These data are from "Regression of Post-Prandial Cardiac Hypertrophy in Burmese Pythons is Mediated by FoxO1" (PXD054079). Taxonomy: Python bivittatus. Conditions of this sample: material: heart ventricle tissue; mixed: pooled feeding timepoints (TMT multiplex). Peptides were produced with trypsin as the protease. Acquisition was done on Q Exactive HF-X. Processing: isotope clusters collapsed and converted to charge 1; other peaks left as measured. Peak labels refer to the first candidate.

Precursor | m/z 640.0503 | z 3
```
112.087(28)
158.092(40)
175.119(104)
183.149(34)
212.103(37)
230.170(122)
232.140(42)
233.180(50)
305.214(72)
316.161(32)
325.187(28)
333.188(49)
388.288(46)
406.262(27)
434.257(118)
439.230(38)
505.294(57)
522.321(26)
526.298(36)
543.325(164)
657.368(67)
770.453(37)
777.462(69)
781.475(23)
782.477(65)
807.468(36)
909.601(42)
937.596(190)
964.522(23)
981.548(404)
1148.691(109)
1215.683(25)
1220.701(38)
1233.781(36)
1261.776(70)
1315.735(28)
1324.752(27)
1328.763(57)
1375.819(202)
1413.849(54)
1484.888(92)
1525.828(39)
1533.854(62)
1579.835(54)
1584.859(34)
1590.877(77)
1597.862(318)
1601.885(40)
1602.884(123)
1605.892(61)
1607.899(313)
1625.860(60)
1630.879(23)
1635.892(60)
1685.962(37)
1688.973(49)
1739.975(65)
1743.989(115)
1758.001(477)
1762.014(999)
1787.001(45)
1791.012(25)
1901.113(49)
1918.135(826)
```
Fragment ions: [(112.087, "Imm-R-NH3"), (158.092, "y1-NH3"), (175.119, "y1"), (232.140, "y2"), (305.214, "whole tag"), (316.161, "y3-NH3"), (325.187, "int. PNI"), (333.188, "y3"), (406.262, "a1"), (434.257, "b1"), (439.230, "int. PNIN"), (505.294, "b2"), (526.298, "y5-NH3"), (543.325, "y5"), (657.368, "y6"), (770.453, "y7"), (909.601, "a3"), (937.596, "b3"), (964.522, "y9-NH3"), (981.548, "y9"), (1148.691, "b5"), (1233.781, "a6"), (1261.776, "b6"), (1375.819, "b7"), (1413.849, "y10"), (1484.888, "y11"), (1918.135, "precursor")]
Candidate sequences:
  [TMTpro]-EAK[TMTpro]PNINPITGR [0.99]
Error: -0.1 ppm
Intensity explained: 44%
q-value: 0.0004
Protein match: Synembryn (RIC8A, A0A9F5MRS4)
Position in protein: 456-467
Species: Python bivittatus
Measured neutral mass: 1917.129 Da
Stretches of unproven order: P4-N5, P8-I9